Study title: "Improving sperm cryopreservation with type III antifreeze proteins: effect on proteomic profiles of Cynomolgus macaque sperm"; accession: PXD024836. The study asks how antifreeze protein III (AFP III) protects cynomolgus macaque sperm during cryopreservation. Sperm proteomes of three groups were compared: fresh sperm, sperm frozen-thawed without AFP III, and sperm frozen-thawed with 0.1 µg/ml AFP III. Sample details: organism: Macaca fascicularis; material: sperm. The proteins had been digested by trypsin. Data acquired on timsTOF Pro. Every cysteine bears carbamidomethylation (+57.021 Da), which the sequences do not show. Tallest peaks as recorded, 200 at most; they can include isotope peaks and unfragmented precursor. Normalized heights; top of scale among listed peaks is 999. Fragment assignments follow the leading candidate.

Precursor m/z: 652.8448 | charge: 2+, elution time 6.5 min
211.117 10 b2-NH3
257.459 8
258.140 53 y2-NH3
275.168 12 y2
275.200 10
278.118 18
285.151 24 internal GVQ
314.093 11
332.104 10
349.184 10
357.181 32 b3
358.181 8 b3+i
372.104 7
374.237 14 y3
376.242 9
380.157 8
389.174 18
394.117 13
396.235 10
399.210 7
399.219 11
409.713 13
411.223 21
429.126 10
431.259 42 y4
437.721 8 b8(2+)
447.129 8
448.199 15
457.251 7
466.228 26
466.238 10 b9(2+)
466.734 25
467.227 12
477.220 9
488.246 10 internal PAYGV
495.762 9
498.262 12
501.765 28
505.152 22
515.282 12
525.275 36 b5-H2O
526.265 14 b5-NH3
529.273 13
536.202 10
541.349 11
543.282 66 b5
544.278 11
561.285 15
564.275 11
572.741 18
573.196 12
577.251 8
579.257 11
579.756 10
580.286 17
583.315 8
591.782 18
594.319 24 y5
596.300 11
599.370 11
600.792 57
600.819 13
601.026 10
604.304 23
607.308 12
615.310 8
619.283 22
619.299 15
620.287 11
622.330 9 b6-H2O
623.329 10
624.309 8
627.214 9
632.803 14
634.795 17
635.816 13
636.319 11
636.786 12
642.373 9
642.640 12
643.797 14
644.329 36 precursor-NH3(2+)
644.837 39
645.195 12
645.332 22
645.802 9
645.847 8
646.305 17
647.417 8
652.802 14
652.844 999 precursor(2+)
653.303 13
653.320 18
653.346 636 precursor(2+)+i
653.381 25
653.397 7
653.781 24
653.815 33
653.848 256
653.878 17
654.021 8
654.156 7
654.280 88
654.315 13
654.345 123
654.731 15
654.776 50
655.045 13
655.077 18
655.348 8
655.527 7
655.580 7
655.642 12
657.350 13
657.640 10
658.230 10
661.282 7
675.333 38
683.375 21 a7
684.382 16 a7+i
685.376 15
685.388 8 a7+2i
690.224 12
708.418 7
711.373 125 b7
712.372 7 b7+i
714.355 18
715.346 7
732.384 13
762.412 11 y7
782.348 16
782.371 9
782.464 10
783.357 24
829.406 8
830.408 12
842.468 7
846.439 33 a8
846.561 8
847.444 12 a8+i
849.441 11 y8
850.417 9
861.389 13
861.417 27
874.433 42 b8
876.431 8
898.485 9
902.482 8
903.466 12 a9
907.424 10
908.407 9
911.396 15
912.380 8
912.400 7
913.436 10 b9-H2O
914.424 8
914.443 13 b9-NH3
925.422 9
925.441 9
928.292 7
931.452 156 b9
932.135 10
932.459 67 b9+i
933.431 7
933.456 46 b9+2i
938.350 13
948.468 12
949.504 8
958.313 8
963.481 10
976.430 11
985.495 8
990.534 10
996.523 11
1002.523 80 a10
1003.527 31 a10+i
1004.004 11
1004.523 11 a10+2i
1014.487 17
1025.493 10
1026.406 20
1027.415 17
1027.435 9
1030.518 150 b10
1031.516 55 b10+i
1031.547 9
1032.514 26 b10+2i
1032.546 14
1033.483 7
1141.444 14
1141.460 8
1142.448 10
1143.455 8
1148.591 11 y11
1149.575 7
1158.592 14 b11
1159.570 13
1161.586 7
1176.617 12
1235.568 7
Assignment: RAEVSPAYGVQK (99%)
Theoretical neutral mass: 1303.6884 Da; Mass error: -10.3 ppm; Bond coverage: 9 of 11; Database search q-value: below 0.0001; Residues the ladder does not order: A2-E3, P6-A7